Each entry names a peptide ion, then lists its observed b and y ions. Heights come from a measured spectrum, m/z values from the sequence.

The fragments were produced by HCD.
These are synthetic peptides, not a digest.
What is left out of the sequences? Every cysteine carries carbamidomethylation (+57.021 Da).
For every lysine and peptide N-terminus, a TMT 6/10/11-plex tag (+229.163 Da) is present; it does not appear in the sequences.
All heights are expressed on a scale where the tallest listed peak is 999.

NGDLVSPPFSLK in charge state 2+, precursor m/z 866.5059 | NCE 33
344.213: 150 [b1]
376.276: 390 [y1]
401.235: 50 [b2]
459.287: 90 [y6²⁺]
489.360: 130 [y2]
516.262: 899 [b3]
576.392: 200 [y3]
629.346: 460 [b4]
723.460: 50 [y4]
728.414: 609 [b5]
815.446: 719 [b6]
820.513: 200 [y5]
912.499: 30 [b7]
917.566: 999 [y6]
1004.598: 509 [y7]
1103.666: 110 [y8]
1156.620: 40 [b9]
1216.750: 180 [y9]
1243.652: 30 [b10]
1331.777: 10 [y10]
1356.736: 30 [b11]
1388.799: 20 [y11]

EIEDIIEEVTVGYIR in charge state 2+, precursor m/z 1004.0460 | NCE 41
175.119: 330 [y1]
288.203: 40 [y2]
359.213: 789 [b1]
472.297: 220 [b2]
508.288: 150 [y4]
601.339: 210 [b3]
607.356: 60 [y5]
708.404: 40 [y6]
716.366: 999 [b4]
807.472: 240 [y7]
829.450: 440 [b5]
936.515: 80 [y8]
942.535: 290 [b6]
1065.557: 140 [y9]
1071.577: 260 [b7]
1178.642: 130 [y10]
1200.620: 260 [b8]
1291.726: 350 [y11]
1406.753: 180 [y12]
1535.795: 140 [y13]
1648.879: 130 [y14]

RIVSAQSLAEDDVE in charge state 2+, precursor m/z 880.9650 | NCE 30
148.060: 20 [y1]
247.129: 40 [y2]
386.271: 20 [b1]
486.295: 50 [b7²⁺]
542.837: 90 [b8²⁺]
578.356: 120 [b9²⁺]
598.424: 30 [b3]
642.877: 140 [b10²⁺]
700.391: 240 [b11²⁺]
756.493: 20 [b5]
757.904: 999 [b12²⁺]
807.438: 160 [b13²⁺]
884.552: 30 [b6]
971.584: 20 [b7]
1084.668: 30 [b8]
1155.705: 20 [b9]
1284.747: 10 [b10]
1514.801: 10 [b12]